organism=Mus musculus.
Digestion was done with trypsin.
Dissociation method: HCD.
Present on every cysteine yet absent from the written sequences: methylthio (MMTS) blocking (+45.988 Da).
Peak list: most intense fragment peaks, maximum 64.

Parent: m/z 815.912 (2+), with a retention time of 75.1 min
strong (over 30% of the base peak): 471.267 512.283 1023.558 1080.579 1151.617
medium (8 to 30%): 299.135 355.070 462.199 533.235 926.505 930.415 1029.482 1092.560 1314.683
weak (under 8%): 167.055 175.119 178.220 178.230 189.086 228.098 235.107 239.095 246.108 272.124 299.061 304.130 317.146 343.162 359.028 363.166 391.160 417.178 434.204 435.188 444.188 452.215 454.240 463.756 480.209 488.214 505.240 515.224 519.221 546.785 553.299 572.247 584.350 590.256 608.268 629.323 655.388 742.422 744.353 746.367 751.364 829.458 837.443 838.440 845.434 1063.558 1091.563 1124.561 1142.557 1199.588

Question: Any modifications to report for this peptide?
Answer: Negative.

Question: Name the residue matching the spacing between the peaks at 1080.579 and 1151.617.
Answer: Observed difference: 71.038. Matching residue: alanine (A). Residue mass: 71.037.

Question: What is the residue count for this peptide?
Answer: 17 amino acid residues.

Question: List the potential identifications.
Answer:
1. ASGTYAGPPSSALPAQR (prob. 0.99)

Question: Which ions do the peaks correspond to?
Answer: {"y1": 175.119, "int(YA)": 235.107, "int(PSS)": 272.124, "b4-H2O": 299.135, "b4": 317.146, "int(PSSA)": 343.162, "a5": 452.215, "y4-NH3": 454.240, "b5-H2O": 462.199, "y9^2": 463.756, "y4": 471.267, "b5": 480.209, "y10^2": 512.283, "b6-H2O": 533.235, "int(PPSSAL)": 553.299, "y5": 584.350, "b7-H2O": 590.256, "b7": 608.268, "y6": 655.388, "y7": 742.422, "y8": 829.458, "y9": 926.505, "y10": 1023.558, "y11-NH3": 1063.558, "y11": 1080.579, "b13-H2O": 1142.557, "y12": 1151.617, "y13": 1314.683}
Probably mixed in: TSGADGLVGEDGPADAAK [z=2] - b2 189.086, b3 246.108, y7 629.323, y8 744.353, y10 930.415, y11 1029.482, y13 1199.588